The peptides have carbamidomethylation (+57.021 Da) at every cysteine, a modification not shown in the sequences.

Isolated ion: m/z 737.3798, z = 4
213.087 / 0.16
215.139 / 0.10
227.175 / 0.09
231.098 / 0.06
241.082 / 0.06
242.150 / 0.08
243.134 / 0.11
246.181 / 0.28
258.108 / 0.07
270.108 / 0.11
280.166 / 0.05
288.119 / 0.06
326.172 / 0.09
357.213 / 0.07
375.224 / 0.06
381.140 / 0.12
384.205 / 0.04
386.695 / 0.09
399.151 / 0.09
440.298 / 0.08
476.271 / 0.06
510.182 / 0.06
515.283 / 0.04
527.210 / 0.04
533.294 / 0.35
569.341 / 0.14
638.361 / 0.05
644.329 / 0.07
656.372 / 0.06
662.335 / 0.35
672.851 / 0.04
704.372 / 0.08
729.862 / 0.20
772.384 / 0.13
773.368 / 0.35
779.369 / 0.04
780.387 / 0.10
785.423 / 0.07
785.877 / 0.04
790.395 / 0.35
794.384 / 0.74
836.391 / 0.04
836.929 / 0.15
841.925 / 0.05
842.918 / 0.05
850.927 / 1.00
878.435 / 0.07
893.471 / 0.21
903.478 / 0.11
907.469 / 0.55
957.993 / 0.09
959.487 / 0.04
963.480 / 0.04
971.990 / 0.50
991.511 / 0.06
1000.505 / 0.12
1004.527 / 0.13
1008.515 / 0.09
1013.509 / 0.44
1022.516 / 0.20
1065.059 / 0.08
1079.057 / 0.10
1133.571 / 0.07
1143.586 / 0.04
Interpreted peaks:
y2+ +VK 246.18
y3+ +E 375.22
y4+ +T 476.27
y5+ +G 533.29
y6+ +E 662.34
y7+ +Q 790.40
y8+ +L 903.48
y9+ +T 1004.53
y10+ +E 1133.57
b4+ 440.30
b5+ +E 569.34
b6+ +S 656.37
b7+ +E 785.42
b9+ +SS 959.49
b13++ 729.86
b14++ +E 794.38
b15++ +L 850.93
b16++ +L 907.47
b17++ +E 971.99
b18++ +T 1022.52
b19++ +L 1079.06
y3-H2O+ 357.21
y5-H2O+ 515.28
y6-H2O+ 644.33
y7-H2O+ 772.38
y7-NH3+ 773.37
y7-H2O++ 386.70
b6-H2O+ 638.36
b7-H2O++ 384.21
b14-NH3++ 785.88
b15-H2O++ 841.93
b17-NH3++ 963.48
b18-H2O++ 1013.51
internal ET-H2O 213.09
internal TL 215.14
internal LL 227.18
internal ET 231.10
internal LQ 242.15
internal IE 243.13
internal QE 258.11
internal EGT-H2O 270.11
internal EGT 288.12
Call: RAVIESESSVERDELLETLQEGTEVK
Certainty: 0.99
Could also be: none found
Molecular formula: C123H208N34O49 | Intensity explained: 81% | From protein: 30S ribosomal protein S1 (rpsA, A0A191W300) | Residues: 171-196 | Organism: Vibrio anguillarum | Measured neutral mass: 2945.490 Da

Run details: Species of origin: Vibrio anguillarum. The protease here was trypsin. Note that the data were acquired on Q Exactive with HCD fragmentation.